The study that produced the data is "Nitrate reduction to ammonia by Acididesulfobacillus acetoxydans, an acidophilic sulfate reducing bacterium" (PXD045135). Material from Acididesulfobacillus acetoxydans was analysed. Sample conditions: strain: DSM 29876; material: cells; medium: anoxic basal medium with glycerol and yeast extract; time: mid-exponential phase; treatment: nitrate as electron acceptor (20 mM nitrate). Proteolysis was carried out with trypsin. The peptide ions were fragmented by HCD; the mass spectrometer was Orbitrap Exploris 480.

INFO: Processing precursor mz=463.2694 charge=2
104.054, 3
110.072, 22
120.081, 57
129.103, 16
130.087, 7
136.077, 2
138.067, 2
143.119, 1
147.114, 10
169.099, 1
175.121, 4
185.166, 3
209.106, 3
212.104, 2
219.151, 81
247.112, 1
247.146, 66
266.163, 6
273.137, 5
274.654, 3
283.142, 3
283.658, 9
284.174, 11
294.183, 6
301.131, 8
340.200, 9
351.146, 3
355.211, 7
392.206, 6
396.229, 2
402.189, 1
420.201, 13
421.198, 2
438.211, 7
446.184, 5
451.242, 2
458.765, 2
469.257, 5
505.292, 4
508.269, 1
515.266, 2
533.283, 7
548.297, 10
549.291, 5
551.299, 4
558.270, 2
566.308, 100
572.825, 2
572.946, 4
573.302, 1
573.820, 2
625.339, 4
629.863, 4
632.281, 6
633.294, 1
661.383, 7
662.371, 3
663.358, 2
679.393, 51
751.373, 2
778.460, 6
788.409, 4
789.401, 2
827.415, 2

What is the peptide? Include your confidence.
FVIPNAHK
Certainty: near certain
Close rivals: nothing close

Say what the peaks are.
{"imm H": 110.072, "imm F": 120.081, "y1-H2O": 129.103, "y1-NH3": 130.087, "y1": 147.114, "AH internal": 209.106, "PN internal": 212.104, "a2": 219.151, "b2": 247.146, "y2-H2O": 266.163, "PNA internal": 283.142, "y5²⁺": 283.658, "y2": 284.174, "y6²⁺": 340.200, "y3": 355.211, "IPNA internal": 396.229, "PNAH internal": 420.201, "y4-H2O": 451.242, "y4": 469.257, "y5": 566.308, "b6-NH3": 625.339, "y6-NH3": 662.371, "y6": 679.393, "y7": 778.460}

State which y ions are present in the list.
y1, y2, y3, y4, y5, y6 and y7.

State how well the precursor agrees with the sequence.
Since the calculated m/z is 463.2663, the error works out to +6.6 ppm.

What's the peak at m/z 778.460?
Identity of m/z 778.460: y7 - the last 7 residues (VIPNAHK), charge 1+.

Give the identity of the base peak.
Ion: y5. m/z: 566.308. Corresponds to the last 5 residues (PNAHK), charge 1+.